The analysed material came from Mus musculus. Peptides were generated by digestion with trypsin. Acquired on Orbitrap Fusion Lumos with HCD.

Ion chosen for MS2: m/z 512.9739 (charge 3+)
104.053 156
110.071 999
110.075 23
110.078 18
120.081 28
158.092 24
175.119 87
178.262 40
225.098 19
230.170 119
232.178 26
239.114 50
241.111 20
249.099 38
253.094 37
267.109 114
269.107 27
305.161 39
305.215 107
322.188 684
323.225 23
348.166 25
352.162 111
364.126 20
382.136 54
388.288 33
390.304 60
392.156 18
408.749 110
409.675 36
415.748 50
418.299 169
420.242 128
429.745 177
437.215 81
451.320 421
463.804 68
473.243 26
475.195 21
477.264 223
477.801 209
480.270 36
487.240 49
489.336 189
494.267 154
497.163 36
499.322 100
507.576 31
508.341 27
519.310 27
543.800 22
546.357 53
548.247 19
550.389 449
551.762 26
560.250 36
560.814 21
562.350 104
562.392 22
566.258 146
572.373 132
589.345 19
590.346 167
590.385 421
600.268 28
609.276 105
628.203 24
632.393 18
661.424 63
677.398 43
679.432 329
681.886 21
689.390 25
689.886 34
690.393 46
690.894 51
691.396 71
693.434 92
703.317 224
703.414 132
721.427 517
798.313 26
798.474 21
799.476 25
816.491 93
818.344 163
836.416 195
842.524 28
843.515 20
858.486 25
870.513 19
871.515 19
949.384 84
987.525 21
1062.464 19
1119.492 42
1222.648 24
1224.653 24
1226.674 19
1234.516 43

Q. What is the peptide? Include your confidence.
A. {"(tmtpro)-IATMHEVK(tmtpro)": "confident"}

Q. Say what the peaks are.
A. 104.053 [imm M], 110.071 [imm H], 239.114 [int HE-CO], 241.111 [int MH-CO], 249.099 [int HE-H2O], 267.109 [int HE], 269.107 [int MH], 305.215 [whole tag], 390.304 [a1], 408.749 [y4^2+], 418.299 [b1], 429.745 [b5^2+], 451.320 [y1], 489.336 [b2], 494.267 [b6^2+], 543.800 [b7^2+], 550.389 [y2], 562.392 [a3], 572.373 [b3-H2O], 590.385 [b3], 661.424 [y3-H2O], 679.432 [y3], 693.434 [a4], 703.414 [b4-H2O], 721.427 [b4], 798.474 [y4-H2O], 816.491 [y4], 858.486 [b5], 987.525 [b6]

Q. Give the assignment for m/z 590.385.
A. The ion at m/z 590.385 is b3, corresponding to the first 3 residues (IAT), charge 1+.